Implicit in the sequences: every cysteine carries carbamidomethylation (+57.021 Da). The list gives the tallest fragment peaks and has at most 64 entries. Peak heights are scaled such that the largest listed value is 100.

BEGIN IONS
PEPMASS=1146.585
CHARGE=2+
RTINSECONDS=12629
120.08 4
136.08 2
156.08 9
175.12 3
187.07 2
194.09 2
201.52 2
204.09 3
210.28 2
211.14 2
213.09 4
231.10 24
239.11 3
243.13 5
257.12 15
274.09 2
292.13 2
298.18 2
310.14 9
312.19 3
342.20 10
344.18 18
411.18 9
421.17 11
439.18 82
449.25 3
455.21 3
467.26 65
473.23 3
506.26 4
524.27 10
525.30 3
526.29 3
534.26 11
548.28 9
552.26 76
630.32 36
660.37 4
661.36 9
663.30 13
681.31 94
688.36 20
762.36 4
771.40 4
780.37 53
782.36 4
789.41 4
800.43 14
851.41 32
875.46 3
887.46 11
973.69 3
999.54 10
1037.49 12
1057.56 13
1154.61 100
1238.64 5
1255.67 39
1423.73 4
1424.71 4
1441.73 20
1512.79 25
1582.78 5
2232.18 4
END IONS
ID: [-17.0265]-QPTELEVAWTPGLSGIYPLTH
Reliability: 90%
Molecular formula: C107H158N24O32
Monoisotopic mass: 2291.1474 Da
From protein: Tyrosine-protein kinase receptor UFO (AXL, P30530)
Location: 237-257
Observed mass: 2291.155 Da
Order taken from the database: Q1-T3, G12-L13, G15-I16, P18-L19
Assigned peaks: y1 = 156.08, y2 = 257.12, y4 = 467.26, y5 = 630.32, y7 = 800.43, y8 = 887.46, y10 = 1057.56, y11 = 1154.61, y12 = 1255.67, y13 = 1441.73, y14 = 1512.79, b3 = 310.14, b4 = 439.18, b5 = 552.26, b6 = 681.31, b7 = 780.37, b8 = 851.41, b9 = 1037.49, y2-H2O = 239.11, y4-H2O = 449.25, y13-H2O = 1423.73, b3-H2O = 292.13, b4-H2O = 421.17, b5-H2O = 534.26, b6-H2O = 663.30, b7-H2O = 762.36, a4 = 411.18, a5 = 524.27, PL internal = 211.14, TE-H2O internal = 213.09, TE internal = 231.10, EL internal = 243.13, PLT internal = 312.19, LEV internal = 342.20, TEL internal = 344.18, PGLSGI internal = 525.30, immonium Y = 136.08

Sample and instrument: The sample analysed here came from Homo sapiens. The study compares the secreted proteins (secretome) of parental MDA-MB-231 breast cancer cells and a bone-tropic subclone (1833). Both were grown under normoxia or hypoxia for 24 h. Conditioned media were analysed by label-free proteomics (two repeats) and by SILAC with standard and reverse labelling (two repeats). Conditions of this sample: material: conditioned medium (secretome); treatment: normoxia (21% oxygen); time: 24 h; medium: serum-free DMEM; method: SILAC (heavy R10/K8 and light R0/K0, mixed 1:1); silac mix: bone tropic heavy, parental light. The fragmentation method was HCD.